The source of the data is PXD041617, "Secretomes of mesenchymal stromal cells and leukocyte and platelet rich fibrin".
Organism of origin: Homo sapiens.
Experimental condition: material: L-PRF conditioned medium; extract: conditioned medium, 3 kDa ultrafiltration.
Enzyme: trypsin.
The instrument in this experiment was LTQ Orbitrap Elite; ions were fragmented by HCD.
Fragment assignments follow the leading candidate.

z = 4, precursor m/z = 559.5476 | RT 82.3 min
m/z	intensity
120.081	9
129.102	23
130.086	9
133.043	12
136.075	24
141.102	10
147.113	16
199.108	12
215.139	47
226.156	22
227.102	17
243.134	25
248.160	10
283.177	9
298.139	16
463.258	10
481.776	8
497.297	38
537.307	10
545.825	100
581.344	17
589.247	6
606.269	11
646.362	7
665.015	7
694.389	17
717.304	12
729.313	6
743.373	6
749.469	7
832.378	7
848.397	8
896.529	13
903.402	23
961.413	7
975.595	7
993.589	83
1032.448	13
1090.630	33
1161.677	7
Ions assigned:
ion	m/z
imm. F	120.081
y1-H2O	129.102
y1-NH3	130.086
imm. C(cam)	133.043
imm. Y	136.075
y1	147.113
int PE-CO	199.108
a2	215.139
int PK	226.156
int PE	227.102
b2	243.134
y2	248.160
int GPK	283.177
int PEA	298.139
y12+++	463.258
y8++	497.297
y9-NH3++	537.307
y9++	545.825
y10++	581.344
y17+++	665.015
y12++	694.389
y6	749.469
b7	848.397
y7	896.529
y8	993.589
y9	1090.630
y10	1161.677
Ranked matches:
#1 IEC(cam)GPKYPEAPPFVRFVTK (confident)
Elemental formula: C105H159N25O27S
Intensity explained: 83%
Cleavages seen: 9 of 18
Protein match: Ubiquitin-conjugating enzyme E2 variant 1 (UBE2V1, Q13404)
Protein positions: 69-87
Species: Homo sapiens
Residues the ladder does not order: I1-E2, C3-Y7, P8-E9, V14-V17